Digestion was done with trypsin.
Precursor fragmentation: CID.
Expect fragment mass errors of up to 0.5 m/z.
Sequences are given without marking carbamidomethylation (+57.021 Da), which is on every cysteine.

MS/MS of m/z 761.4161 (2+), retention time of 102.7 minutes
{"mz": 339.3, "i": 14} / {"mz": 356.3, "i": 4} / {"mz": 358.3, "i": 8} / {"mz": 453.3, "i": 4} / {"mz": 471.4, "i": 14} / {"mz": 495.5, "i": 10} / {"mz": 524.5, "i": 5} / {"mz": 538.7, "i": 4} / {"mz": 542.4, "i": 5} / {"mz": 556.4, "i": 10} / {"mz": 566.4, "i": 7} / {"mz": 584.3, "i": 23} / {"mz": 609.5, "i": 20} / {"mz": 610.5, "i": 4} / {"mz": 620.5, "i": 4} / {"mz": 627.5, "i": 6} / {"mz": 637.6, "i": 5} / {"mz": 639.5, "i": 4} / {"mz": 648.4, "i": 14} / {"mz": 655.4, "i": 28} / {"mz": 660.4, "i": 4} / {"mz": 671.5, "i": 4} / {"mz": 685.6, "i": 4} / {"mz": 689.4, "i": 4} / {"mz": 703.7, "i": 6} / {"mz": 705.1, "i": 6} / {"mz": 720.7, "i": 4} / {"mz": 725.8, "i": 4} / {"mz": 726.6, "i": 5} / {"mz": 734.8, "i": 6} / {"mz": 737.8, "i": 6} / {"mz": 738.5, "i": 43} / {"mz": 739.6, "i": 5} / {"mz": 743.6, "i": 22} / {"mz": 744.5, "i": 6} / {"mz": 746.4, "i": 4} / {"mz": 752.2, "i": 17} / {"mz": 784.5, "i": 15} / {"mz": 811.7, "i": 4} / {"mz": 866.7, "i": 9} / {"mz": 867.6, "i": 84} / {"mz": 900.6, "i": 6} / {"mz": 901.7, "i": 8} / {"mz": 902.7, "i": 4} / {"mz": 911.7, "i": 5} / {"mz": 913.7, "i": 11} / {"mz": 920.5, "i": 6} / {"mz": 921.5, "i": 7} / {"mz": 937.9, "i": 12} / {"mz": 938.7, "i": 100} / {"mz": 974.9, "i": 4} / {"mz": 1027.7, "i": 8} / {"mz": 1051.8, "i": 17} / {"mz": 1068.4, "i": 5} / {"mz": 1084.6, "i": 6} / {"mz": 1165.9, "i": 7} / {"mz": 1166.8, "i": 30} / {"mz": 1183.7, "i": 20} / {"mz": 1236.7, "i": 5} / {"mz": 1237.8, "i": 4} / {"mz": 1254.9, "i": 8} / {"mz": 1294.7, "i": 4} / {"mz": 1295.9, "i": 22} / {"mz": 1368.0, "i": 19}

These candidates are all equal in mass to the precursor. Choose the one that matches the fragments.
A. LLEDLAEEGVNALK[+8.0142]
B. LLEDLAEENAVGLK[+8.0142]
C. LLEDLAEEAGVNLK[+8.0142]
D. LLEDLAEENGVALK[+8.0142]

D. b and y ions that find a matching peak: 20 for A, 19 for B, 18 for C and 22 for D.

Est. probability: 99%
What each peak is: y3+ = 339.3; b3+ = 356.3; b4-H2O+ = 453.3; b4+ = 471.4; y5+ = 495.5; a5+ = 556.4; b5-H2O+ = 566.4; b5+ = 584.3; y6+ = 609.5; y6+ 13C = 610.5; a6+ = 627.5; b6-H2O+ = 637.6; y12++ = 648.4; b6+ = 655.4; y13++ = 705.1; y7-H2O+ = 720.7; y7+ = 738.5; y7+ 13C = 739.6; b7+ = 784.5; y8+ = 867.6; b8+ = 913.7; y9-NH3+ = 921.5; y9+ = 938.7; b9+ = 1027.7; y10+ = 1051.8; b10+ = 1084.6; y11+ = 1166.8; b11+ = 1183.7; b12-H2O+ = 1236.7; b12+ = 1254.9; y12+ = 1295.9; b13+ = 1368.0